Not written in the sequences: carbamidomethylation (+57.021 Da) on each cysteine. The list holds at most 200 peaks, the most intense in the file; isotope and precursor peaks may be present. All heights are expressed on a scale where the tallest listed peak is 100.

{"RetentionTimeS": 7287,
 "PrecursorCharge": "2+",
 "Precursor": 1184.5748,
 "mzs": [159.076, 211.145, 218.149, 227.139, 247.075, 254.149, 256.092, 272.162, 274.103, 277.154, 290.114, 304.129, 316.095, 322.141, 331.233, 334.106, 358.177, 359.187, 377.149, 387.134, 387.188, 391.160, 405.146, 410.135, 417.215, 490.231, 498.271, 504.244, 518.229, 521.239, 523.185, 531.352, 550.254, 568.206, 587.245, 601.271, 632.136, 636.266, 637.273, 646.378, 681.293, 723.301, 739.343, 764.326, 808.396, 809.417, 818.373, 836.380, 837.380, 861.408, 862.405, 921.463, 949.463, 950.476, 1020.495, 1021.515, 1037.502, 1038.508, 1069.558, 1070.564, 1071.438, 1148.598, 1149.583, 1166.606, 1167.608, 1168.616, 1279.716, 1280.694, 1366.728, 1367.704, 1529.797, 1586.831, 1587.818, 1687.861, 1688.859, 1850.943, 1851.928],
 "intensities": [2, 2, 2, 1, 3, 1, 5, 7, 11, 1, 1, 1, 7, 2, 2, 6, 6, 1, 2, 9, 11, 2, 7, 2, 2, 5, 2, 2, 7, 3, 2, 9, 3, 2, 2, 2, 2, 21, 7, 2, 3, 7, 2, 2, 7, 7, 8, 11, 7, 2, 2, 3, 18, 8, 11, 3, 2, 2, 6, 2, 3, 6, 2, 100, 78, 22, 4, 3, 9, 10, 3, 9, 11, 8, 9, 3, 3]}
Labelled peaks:
159.08 int. SA
211.15 int. IP
218.15 y2
247.08 b2
254.15 int. SAL-H2O
256.09 int. DSA-H2O
272.16 int. SAL
274.10 int. DSA
277.15 int. LY
304.13 int. YTG-H2O
316.10 b3-H2O
322.14 int. YTG
331.23 y3
334.11 b3
358.18 int. PPY
377.15 a4
387.13 b4-H2O
387.19 int. DSAL
405.15 b4
490.23 a5
518.23 b5
521.24 int. PPYY
531.35 y5
636.27 int. PPYYD
637.27 int. PPYYD M+1
646.38 y6
681.29 b6
723.30 int. PPYYDS
764.33 b7-H2O
1069.56 y9
1070.56 y9 M+1
1071.44 b10-H2O
1148.60 y10-H2O
1149.58 y10-NH3
1166.61 y10
1167.61 y10 M+1
1168.62 y10 M+2
1279.72 y11
1366.73 y12
1529.80 y13
1586.83 y14
1687.86 y15
1688.86 y15 M+1
1850.94 y16
Candidate sequences: {"MDSALYTGYSIPPYYDSLIAK": "very high, 99%"}
Formula: C110H162N22O34S; Calculated mass: 2367.1345 Da; Mass error: +0.3 ppm; Intensity explained: 75%; Backbone bonds with an ion: 15 of 20; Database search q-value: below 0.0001; Species: Ruegeria pomeroyi; Stretches of unproven order: M1-D2, P13-Y15, S17-L18, A20-K21

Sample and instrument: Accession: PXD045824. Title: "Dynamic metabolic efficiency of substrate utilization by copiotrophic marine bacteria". Species in the dataset: Alteromonas macleodii and Ruegeria pomeroyi DSS-3. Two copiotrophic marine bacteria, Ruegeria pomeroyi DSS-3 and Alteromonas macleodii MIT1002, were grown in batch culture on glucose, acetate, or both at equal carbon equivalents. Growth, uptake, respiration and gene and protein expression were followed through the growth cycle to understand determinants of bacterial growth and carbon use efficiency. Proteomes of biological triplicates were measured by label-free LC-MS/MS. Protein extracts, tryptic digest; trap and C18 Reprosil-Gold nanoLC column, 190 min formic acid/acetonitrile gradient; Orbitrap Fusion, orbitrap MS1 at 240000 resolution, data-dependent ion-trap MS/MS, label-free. Experimental condition: strain: DSS-3; material: cells; medium: acetate. Digestion of the proteins employed trypsin. These spectra were measured on Orbitrap Fusion.